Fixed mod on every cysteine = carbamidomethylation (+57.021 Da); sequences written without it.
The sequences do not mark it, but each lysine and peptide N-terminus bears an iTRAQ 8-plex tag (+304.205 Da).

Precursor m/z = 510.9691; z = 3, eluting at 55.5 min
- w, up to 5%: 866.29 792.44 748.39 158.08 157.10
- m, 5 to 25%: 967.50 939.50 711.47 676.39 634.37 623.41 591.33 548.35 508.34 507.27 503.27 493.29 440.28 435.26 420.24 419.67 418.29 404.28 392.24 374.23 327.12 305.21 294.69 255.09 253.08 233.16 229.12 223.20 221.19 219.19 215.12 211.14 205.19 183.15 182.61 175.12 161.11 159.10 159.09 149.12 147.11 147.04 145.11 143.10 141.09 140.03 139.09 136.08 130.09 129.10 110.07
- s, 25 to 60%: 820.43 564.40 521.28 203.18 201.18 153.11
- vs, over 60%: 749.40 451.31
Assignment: SELDAFLK
Match confidence: 99%
Other candidates: none
Chemical formula: C56[13C]14H115N15[15N]2O20 | Precursor error: -3.9 ppm | Share of listed intensity explained: 37% | Bond coverage: 7 of 7 | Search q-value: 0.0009 | Precursor neutral mass: 1529.885 Da | Cleavage: one end was not made by the enzyme | Order taken from the database: none
Peaks accounted for: 392.24 [b1]; 451.31 [y1]; 493.29 [a2]; 503.27 [b2-H2O]; 521.28 [b2]; 564.40 [y2]; 634.37 [b3]; 711.47 [y3]; 749.40 [b4]; 792.44 [a5]; 820.43 [b5]; 939.50 [a6]; 967.50 [b6]

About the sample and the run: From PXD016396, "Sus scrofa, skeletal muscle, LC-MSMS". The origin of the sample is Sus scrofa domesticus. Sample details: run type: fraction series; strain: Duroc x Landrace x Large White crossbred; material: longissimus dorsi skeletal muscle; multiplexed diets: control (1.31% lysine), lysine deficiency (0.83% lysine), lysine rescue, pooled reference; fraction: 12. The proteins were cleaved with trypsin. Instrument: Orbitrap Fusion; fragmentation: HCD.